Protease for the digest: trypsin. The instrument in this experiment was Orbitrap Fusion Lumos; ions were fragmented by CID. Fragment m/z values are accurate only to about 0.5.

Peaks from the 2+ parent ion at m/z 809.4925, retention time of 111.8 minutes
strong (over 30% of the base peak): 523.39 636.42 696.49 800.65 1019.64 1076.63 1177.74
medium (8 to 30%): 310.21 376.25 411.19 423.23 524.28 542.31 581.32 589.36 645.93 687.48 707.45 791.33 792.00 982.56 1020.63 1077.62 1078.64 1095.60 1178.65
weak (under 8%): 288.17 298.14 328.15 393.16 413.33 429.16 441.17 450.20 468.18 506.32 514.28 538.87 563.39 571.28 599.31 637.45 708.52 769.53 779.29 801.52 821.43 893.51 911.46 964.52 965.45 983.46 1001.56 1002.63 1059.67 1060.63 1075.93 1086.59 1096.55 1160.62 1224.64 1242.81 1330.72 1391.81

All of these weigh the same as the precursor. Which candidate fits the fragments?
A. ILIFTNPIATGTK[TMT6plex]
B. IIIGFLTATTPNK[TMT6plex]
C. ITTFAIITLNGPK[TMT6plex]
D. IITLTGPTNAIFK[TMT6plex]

Answer: D
How many b and y ions does each candidate match? 5 for A, 4 for B, 2 for C and 21 for D.

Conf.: 99%
Peak identities:
- b3-H2O, 310.21
- b3, 328.15
- y1, 376.25
- a4, 413.33
- b4-H2O, 423.23
- b4, 441.17
- y2-NH3, 506.32
- a5, 514.28
- y2, 523.39
- y8++, 538.87
- b5, 542.31
- b6-H2O, 581.32
- y9++, 589.36
- b6, 599.31
- y3, 636.42
- y3 iso1, 637.45
- y10++, 645.93
- y11-H2O++, 687.48
- b7 or y11++, 696.49
- y4, 707.45
- y4 iso1, 708.52
- a8, 769.53
- precursor-H2O++, 800.65
- y5, 821.43
- b9-H2O, 893.51
- b9, 911.46
- b10-H2O, 964.52
- b10, 982.56
- b10 iso1, 983.46
- y7-H2O, 1001.56
- y7-NH3, 1002.63
- y7, 1019.64
- y7 iso1, 1020.63
- y8-NH3, 1059.67
- y8, 1076.63
- b11, 1095.60
- b11 iso1, 1096.55
- y9-NH3, 1160.62
- y9, 1177.74
- y9 iso1, 1178.65
- b12-H2O, 1224.64
- b12, 1242.81
- y11, 1391.81